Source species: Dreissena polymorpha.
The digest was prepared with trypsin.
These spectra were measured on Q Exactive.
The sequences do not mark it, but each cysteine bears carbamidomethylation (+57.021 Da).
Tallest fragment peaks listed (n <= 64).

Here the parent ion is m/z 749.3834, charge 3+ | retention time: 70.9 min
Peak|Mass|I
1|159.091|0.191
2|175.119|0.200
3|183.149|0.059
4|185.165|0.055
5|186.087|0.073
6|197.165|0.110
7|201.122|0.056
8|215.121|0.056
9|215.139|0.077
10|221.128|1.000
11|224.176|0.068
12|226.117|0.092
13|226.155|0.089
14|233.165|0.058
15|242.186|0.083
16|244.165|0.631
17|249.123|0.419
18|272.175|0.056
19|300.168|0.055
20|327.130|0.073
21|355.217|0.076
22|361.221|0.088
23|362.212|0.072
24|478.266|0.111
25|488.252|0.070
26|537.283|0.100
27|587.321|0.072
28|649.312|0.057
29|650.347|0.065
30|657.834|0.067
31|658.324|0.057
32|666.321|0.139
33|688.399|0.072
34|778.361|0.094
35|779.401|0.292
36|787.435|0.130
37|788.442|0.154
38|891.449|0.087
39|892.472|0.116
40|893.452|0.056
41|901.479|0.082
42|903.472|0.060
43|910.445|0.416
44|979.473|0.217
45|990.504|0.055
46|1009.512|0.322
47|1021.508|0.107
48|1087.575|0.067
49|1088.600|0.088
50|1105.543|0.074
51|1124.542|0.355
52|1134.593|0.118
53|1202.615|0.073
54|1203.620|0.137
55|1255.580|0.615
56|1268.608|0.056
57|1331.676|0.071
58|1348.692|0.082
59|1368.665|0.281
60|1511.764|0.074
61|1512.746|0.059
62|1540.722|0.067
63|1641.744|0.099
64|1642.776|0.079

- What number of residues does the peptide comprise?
  The peptide has 19 residues.

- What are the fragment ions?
  244.165: y2+
650.347: y5+
779.401: y6+
892.472: y7+
1021.508: y8+
1134.593: y9+
1348.692: y11+
1511.764: y12+
249.123: b2+
362.212: b3+
226.155: y2-H2O+
1331.676: y11-NH3+
990.504: y17-H2O++
221.128: a2+

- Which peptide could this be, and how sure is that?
  TFITSGQYDVIEIEKYDPK
Conf.: 0.90
Next best: none

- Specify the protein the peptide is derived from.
  Uncharacterized protein (DPMN_061774, A0A9D4C7M1), residues 433 to 451 (not unique: other genes encoding it, 3).

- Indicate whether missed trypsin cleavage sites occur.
  Total missed: 1 (after K15).